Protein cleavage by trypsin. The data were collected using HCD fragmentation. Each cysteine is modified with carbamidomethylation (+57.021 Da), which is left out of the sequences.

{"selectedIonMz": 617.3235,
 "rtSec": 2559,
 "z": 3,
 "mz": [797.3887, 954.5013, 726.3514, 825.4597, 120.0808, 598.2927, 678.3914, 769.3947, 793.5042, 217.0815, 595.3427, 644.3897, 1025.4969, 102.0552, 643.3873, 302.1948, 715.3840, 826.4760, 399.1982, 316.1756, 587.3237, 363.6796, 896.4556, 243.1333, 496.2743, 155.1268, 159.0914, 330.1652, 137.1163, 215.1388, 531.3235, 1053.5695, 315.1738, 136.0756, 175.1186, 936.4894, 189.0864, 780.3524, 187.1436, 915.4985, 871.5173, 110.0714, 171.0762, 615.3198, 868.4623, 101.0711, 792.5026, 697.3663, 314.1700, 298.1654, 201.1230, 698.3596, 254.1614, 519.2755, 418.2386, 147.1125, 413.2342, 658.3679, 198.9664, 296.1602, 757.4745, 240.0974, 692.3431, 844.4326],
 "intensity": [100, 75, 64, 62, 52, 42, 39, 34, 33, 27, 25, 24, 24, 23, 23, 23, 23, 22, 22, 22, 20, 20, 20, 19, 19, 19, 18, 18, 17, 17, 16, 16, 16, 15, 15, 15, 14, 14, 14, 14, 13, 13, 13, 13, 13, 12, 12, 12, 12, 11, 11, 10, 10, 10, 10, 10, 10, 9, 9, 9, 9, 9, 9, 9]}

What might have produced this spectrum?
{"RPQTDQAVEFFIRDK": "99%"}

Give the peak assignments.
y1 = 147.1125; y3 = 418.2386; y4 = 531.3235; y5 = 678.3914; y6 = 825.4597; y6(2+) = 413.2342; y7 = 954.5013; y8 = 1053.5695; b2 = 254.1614; b5 = 598.2927; b6 = 726.3514; b6(2+) = 363.6796; b7 = 797.3887; b7(2+) = 399.1982; b8 = 896.4556; b9 = 1025.4969; y7-H2O = 936.4894; a6 = 698.3596; a7 = 769.3947; a8 = 868.4623; int. TD-CO = 189.0864; int. TD = 217.0815; imm. Q = 101.0711; imm. E = 102.0552; imm. F = 120.0808